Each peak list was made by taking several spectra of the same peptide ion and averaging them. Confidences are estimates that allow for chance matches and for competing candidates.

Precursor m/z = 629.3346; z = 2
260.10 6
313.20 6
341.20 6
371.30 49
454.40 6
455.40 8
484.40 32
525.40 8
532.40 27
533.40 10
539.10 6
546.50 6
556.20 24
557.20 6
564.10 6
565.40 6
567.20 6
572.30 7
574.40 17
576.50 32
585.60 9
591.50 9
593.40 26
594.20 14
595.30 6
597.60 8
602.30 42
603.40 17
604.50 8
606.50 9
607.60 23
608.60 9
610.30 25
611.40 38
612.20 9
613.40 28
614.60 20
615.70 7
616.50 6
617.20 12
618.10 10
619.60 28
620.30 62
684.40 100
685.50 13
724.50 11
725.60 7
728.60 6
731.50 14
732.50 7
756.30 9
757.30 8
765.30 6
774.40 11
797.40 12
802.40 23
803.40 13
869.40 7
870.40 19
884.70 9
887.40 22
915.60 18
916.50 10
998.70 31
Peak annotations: y3 +PVR = 371.30 | y4 +L = 484.40 | y5 +E = 613.40 | y6 +A = 684.40 | y7 +I = 797.40 | y8 +S = 884.70 | y9 +N = 998.70 | b2 +C(cam)V = 260.10 | b5 +NSI = 574.40 | b7 +AE = 774.40 | b8 +L = 887.40 | b5-H2O = 556.20 | b7-H2O = 756.30 | b8-H2O = 869.40 | b8-NH3 = 870.40 | precursor-H2O 2+ = 620.30 | y6 M+1 = 685.50
Call: C(cam)VNSIAELPVR
P(correct): 99%
Modifications: carbamidomethylation on C1; Molecular formula: C53H92N16O17S; Theoretical neutral mass: 1256.6547 Da; Matched intensity: 43%; Source protein: Adenine deaminase (dea2, Q9P6I7); Protein's organism: Schizosaccharomyces pombe; Order not fixed by the main ion series: C1-V2, P9-R11

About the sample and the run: The sample was taken from Schizosaccharomyces pombe. Frag. method: CID. MS2 resolution: low (0.5 m/z tolerance).